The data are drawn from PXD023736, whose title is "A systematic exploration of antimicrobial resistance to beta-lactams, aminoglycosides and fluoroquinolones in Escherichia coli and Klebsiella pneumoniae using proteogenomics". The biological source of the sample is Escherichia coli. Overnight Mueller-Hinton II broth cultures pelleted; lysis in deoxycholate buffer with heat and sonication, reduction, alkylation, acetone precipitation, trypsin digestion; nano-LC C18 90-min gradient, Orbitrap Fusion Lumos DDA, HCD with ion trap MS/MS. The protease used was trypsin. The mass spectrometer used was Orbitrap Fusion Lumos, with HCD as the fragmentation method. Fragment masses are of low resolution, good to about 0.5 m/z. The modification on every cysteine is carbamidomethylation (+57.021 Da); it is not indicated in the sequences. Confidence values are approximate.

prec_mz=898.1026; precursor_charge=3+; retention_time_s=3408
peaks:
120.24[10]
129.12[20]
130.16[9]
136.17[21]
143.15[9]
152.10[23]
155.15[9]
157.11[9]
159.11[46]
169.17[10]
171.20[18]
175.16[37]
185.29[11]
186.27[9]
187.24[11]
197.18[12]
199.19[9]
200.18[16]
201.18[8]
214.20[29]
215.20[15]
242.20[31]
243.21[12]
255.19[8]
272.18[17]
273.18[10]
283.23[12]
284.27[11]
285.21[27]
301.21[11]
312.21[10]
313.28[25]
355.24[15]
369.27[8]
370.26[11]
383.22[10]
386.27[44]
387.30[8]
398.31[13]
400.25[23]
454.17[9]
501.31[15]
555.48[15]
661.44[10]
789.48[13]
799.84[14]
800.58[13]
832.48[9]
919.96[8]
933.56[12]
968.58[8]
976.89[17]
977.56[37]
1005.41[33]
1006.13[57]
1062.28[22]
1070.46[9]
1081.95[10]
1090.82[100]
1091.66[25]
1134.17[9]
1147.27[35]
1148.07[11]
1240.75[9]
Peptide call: VNWLGLGPQENYPDRLTAACFDR
Estimated confidence: secure
Could also be: none close
Chemical formula: C119H178N34O36S | Precursor error: -0.1 ppm | Share of listed intensity explained: 41% | Taxon: Escherichia coli | Order taken from the database: V1-N2, P8-E10, N11-Y12, P13-D14, R15-T17, A18-D22
Fragment matches: 120.24 [imm(F)]; 136.17 [imm(Y)]; 157.11 [y1-H2O]; 159.11 [imm(W)]; 175.16 [y1]; 197.18 [b2-NH3]; 214.20 [b2]; 272.18 [y2-H2O]; 370.26 [y6(2+)]; 383.22 [b3-NH3]; 400.25 [b3]; 555.48 [y9(2+)]; 661.44 [y11(2+)]; 799.84 [y13(2+)]; 976.89 [y16(2+)]; 1005.41 [y17(2+)]; 1062.28 [y18(2+)]; 1090.82 [y19(2+)]; 1147.27 [y20(2+)]